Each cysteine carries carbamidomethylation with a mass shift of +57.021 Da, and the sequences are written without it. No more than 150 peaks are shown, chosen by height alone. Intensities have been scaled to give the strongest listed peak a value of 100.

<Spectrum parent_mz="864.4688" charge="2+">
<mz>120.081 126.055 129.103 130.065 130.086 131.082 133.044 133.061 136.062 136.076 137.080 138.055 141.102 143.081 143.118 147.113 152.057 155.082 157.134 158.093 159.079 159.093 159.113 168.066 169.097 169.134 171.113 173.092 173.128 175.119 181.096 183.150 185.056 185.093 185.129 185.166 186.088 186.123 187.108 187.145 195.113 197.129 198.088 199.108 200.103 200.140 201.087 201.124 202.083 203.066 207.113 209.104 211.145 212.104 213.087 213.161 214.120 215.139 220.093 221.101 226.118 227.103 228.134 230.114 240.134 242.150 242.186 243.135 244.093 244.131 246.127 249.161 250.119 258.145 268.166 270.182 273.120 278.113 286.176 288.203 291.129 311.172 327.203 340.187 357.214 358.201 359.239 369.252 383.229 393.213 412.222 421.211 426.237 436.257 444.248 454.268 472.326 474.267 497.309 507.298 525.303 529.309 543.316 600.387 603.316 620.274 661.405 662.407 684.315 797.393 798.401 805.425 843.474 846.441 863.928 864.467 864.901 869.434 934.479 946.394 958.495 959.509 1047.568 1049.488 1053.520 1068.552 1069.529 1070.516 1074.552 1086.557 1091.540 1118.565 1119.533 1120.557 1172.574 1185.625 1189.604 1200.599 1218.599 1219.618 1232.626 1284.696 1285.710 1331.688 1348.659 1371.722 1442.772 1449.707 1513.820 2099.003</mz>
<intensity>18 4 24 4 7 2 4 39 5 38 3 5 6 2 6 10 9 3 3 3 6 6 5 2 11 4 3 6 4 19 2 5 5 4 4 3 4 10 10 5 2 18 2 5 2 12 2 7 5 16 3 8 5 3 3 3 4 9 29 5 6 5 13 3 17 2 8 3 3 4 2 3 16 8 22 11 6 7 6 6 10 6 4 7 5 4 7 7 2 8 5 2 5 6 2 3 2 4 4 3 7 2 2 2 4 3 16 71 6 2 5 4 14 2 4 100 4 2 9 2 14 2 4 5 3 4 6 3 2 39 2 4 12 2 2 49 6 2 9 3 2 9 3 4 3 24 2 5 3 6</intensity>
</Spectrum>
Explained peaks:
y1: 175.119
y2: 288.203
y3: 359.239
y4: 472.326
y5: 600.387
y7: 843.474
y8: 958.495
y9: 1086.557
y10: 1185.625
y11: 1284.696
y12: 1371.722
y13: 1442.772
b2: 215.139
b3: 286.176
b4: 357.214
b5: 444.248
b6: 543.316
y1-NH3: 158.093
y9-H2O: 1068.552
y9-NH3: 1069.529
b2-H2O: 197.129
b3-H2O: 268.166
b5-H2O: 426.237
b6-H2O: 525.303
a2: 187.145
precursor++: 864.467
int AAS-H2O: 212.104
int TAA-H2O: 226.118
int AAS: 230.114
int ASV-H2O: 240.134
int TAA: 244.131
int ASV: 258.145
int VVQ: 327.203
y11 M+1: 1285.710
Best match: LTAASVVQDNEQLALR
Estimated probability: 0.99
Alternatives: -
Calculated monoisotopic mass: 1726.9214 Da
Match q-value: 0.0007
Species: Mus musculus
Residues whose order the peaks leave open: L1-T2, N10-E11

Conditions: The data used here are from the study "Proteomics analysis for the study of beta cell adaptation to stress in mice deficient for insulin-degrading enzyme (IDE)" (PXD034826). Sample: Mus musculus. Islets (~100 per mouse) lysed in RIPA, ethanol-precipitated, reduced/alkylated (TCEP/CAA), trypsin digested; nanoLC on 50 cm C18 column, 180 min gradient, Q Exactive Plus, top-10 data-dependent HCD, triplicate injections. The sample: strain: NOD; material: pancreatic islets. Digestion enzyme: trypsin. The peak lists were processed by MaxQuant, which moves fragments of known charge to their 1+ m/z.